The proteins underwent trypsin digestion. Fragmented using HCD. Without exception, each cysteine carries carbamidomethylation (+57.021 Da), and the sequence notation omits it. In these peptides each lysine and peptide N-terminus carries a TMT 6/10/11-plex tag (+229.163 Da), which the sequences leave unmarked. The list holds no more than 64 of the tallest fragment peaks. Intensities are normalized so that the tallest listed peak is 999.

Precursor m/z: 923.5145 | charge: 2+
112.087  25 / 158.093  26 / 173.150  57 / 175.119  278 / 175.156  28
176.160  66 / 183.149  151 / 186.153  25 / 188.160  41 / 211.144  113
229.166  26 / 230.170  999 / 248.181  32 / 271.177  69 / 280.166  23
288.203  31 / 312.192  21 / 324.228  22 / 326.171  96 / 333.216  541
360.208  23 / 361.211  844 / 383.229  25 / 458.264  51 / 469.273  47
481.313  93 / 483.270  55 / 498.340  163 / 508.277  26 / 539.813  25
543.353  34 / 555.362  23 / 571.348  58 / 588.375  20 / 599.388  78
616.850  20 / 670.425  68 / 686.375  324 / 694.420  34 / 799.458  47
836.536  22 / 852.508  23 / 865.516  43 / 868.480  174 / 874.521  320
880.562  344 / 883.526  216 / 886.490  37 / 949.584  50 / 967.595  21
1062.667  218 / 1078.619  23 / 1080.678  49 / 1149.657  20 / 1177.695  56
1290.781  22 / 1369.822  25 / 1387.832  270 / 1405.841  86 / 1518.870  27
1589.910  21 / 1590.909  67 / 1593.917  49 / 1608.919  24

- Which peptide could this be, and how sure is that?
  * MPLDLS(ph)PLATPIIR: 99%

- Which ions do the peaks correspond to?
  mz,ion
230.17,intact tag
361.21,b1
333.22,a1
880.56,y8
686.38,b4
874.52,precursor-H3PO4^2+
175.12,y1
1387.83,y13-H3PO4
1062.67,y10-H3PO4
868.48,b6-H3PO4
498.34,y4
183.15,int(PL-CO)
211.14,int(PL)
326.17,int(PLD)
481.31,y4-NH3
599.39,y5
271.18,y2-NH3
670.43,y6
571.35,b3
1177.70,y11-H3PO4
458.26,b2
949.58,y9-H3PO4
799.46,b5
694.42,y13-H3PO4^2+
543.35,a3
288.20,y2
158.09,y1-NH3
112.09,R-NH3 immonium
383.23,int(PLAT)
1078.62,b8-H3PO4
1290.78,y12-H3PO4
324.23,int(PII)
312.19,int(TPI)
1149.66,b9-H3PO4

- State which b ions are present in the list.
  b1, b2, b3, b4 and b5.

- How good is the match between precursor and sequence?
  Error in ppm: +5.8 (calculated m/z 923.5092).